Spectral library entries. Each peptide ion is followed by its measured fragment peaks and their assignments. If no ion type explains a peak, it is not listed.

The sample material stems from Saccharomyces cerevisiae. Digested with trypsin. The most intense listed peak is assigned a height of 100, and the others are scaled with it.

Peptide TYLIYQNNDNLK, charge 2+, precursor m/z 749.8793
265.11;14 = b2,
374.24;12 = y3,
378.20;100 = b3,
405.21;12 = internal IYQ,
552.77;18 = y9-NH3++,
561.28;14 = y9++,
700.33;22 = y6-NH3,
717.36;19 = y6,
740.87;13 = prec-H2O++,
845.40;38 = y7,
1008.46;90 = y8,
1121.56;18 = y9,
1234.64;14 = y10
Estimated probability: 99%

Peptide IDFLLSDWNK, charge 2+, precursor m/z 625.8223
261.15;16 = y2,
314.21;5 = internal LLS,
376.19;66 = b3,
461.27;2 = a4,
489.27;20 = b4,
562.26;10 = y4,
602.35;8 = b5,
617.31;4 = prec-NH3++,
649.29;100 = y5,
762.38;35 = y6,
1022.53;12 = y8,
1137.55;11 = y9
Estimated probability: 99%